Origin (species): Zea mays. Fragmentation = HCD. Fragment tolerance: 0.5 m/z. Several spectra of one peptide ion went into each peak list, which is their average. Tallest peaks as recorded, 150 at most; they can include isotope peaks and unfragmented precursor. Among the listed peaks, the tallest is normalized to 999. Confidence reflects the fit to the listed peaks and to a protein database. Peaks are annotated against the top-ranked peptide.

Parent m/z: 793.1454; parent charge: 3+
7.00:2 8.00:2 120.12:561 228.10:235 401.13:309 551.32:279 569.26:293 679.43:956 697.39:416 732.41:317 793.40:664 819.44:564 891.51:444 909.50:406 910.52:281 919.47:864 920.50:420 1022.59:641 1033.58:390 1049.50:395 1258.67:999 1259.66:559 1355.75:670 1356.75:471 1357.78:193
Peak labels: y8 = 919.47, y11 +PLE = 1258.67, y12 +P = 1355.75, b4^2 = 228.10, b5 +P = 551.32, b9 = 909.50, b10 +L = 1022.59, b9 13C = 910.52, y8 13C = 920.50, y11 13C = 1259.66, y12 13C = 1356.75
Top candidate: IIVKPSLASLPPLEGGLLQYLR
Chance of being right: 0.90
Chemical formula: C112H189N27O29; Intensity explained: 51%; Backbone bonds with an ion: 6 of 21; Residues whose order the peaks leave open: I1-K4, S6-S9, P12-E14, G15-R22